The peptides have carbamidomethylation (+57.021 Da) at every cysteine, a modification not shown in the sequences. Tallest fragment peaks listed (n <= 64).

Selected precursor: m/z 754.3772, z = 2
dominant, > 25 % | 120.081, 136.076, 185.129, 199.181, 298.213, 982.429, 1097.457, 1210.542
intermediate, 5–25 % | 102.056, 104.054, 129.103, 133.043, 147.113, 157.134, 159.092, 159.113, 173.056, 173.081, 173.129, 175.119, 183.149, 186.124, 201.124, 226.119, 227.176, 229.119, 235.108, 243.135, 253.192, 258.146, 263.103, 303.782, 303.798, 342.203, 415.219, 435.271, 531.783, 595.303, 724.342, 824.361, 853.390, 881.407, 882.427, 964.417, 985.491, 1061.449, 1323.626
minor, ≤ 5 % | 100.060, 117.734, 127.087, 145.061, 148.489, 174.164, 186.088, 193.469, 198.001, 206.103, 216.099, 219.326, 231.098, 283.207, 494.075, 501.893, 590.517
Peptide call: LAILDEEECLFR (99%)
Elemental formula: C66H106N16O22S | Calculated monoisotopic mass: 1506.7388 Da | Error: +0.7 ppm | Matched intensity: 66% | Bond coverage: 9 of 11 | Protein match: Pleckstrin homology domain-containing family A member 1-like isoform X1 (LOC116304545, A0A6P8IVJ5) | Protein positions: 27-38 | Precursor neutral mass: 1506.740 Da
Fragment ions: [(102.056, "imm(E)"), (120.081, "imm(F)"), (133.043, "imm(C(cam))"), (157.134, "a_2+"), (175.119, "y_1+"), (185.129, "b_2+"), (199.181, "internal-IL-CO"), (201.124, "internal-LD-CO"), (227.176, "internal-IL"), (229.119, "internal-LD"), (298.213, "b_3+"), (342.203, "internal-ILD"), (435.271, "y_3+"), (595.303, "y_4+"), (724.342, "y_5+"), (853.390, "y_6+"), (964.417, "y_7-H2O+"), (982.429, "y_7+"), (1097.457, "y_8+"), (1210.542, "y_9+"), (1323.626, "y_10+")]

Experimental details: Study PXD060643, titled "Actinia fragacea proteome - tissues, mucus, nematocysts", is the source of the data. The sample derives from Actinia fragacea. Recorded for this sample: extract: SDT buffer protein extract, trypsin digest. For digestion, trypsin was used. The fragmentation method was HCD, and the measurements were made on Q Exactive HF.